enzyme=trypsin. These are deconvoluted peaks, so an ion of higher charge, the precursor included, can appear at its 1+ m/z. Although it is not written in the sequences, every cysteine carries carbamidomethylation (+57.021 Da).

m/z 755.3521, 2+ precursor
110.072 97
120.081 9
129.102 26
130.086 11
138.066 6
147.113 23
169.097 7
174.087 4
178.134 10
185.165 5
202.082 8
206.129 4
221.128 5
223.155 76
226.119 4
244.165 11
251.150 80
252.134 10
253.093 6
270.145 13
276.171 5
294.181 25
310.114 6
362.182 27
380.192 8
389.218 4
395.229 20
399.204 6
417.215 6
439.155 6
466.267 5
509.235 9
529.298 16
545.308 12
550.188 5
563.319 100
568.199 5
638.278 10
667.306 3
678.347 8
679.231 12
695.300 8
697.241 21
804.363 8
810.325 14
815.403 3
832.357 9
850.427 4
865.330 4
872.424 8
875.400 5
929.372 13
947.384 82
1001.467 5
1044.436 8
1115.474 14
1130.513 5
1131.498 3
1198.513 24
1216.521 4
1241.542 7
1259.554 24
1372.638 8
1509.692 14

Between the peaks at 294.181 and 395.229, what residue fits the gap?
The difference is 101.048, which corresponds to threonine (T), residue mass 101.048.

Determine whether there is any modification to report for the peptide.
None.

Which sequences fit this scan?
HLEEEGHDPATFK (confident)

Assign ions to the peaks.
{"563.319": "y5", "110.072": "H immonium", "947.384": "b8", "251.150": "b2", "223.155": "a2", "362.182": "b3-H2O", "129.102": "y1-H2O", "294.181": "y2", "1198.513": "b11-H2O", "1259.554": "y11", "147.113": "y1", "395.229": "y3", "1509.692": "prec", "1115.474": "b10", "929.372": "b8-H2O", "270.145": "int. PAT", "545.308": "y5-H2O", "130.086": "y1-NH3", "638.278": "b5", "252.134": "int. PAT-H2O", "509.235": "b4", "120.081": "F immonium", "832.357": "b7", "695.300": "b6", "1372.638": "y12", "1044.436": "b9", "804.363": "a7", "872.424": "y8", "380.192": "b3", "678.347": "y6", "169.097": "int. PA", "1241.542": "y11-H2O", "417.215": "int. PATF", "439.155": "int. EGHD", "310.114": "int. GHD", "253.093": "int. HD", "399.204": "y7-H2O²⁺", "1001.467": "y9", "1130.513": "y10", "466.267": "y4", "276.171": "y2-H2O", "1216.521": "b11", "667.306": "a6", "815.403": "y7"}

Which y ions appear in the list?
y1, y2, y3, y4, y5, y6, y7, y8, y9, y10, y11 and y12.

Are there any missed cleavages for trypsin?
No, none.